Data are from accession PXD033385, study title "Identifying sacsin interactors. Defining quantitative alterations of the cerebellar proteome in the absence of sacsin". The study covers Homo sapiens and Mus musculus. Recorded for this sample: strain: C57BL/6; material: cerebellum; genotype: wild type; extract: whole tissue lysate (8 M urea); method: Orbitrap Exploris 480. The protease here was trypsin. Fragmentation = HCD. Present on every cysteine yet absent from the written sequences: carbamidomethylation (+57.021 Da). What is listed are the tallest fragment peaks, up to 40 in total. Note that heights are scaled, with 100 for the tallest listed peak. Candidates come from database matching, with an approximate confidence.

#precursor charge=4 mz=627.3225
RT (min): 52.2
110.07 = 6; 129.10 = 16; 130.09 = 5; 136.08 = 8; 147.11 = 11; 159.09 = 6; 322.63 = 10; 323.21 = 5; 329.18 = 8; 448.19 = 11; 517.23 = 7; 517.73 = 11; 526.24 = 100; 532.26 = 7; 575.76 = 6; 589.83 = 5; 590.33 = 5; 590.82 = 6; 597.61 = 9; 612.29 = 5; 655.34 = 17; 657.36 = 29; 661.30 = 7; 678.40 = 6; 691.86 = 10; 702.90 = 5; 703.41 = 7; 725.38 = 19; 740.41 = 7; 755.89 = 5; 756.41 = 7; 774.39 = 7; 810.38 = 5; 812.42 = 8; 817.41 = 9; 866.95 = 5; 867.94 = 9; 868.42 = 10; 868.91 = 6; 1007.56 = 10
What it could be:
1) KGSLADTVGHLRPGDEVLEWNGR (0.60)
2) something unlisted (0.40)
Peak annotations: 532.26 is y4, 661.30 is y5, 774.39 is y6, 867.94 is y15^2, 817.41 is b16^2, 866.95 is b17^2, 655.34 is b7-H2O, 812.42 is b9-NH3, 110.07 is H immonium, 159.09 is W immonium